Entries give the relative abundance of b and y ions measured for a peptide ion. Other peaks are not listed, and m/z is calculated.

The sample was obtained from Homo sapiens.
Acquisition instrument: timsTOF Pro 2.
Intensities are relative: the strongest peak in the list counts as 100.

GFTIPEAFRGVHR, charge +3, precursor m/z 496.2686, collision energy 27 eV
306.145 12 b3
386.222 11 y6^2+
421.741 10 y7^2+
468.268 6 y4
486.262 12 y8^2+
534.789 100 y9^2+
591.331 25 y10^2+
641.854 62 y11^2+
842.474 7 y7
971.517 1 y8
1068.570 3 y9

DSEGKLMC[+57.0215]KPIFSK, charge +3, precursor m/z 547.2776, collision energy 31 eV
234.145 53 y2
381.213 58 y3
517.225 54 b5
562.304 31 y9^2+
591.350 46 y5
626.351 56 y10^2+
630.309 72 b6
630.310 38 b11^2+
654.862 74 y11^2+
719.383 100 y12^2+
719.445 66 y6
761.350 30 b7
762.899 43 y13^2+
879.476 37 y7
921.380 35 b8
1010.516 33 y8
1049.475 42 b9
1123.600 20 y9

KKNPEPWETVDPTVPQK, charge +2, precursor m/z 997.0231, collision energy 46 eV
371.240 47 b3
372.224 100 y3
597.336 7 b5
669.393 42 y6
1324.653 21 b11
1396.711 22 y12
1621.822 16 b14
1622.806 53 y14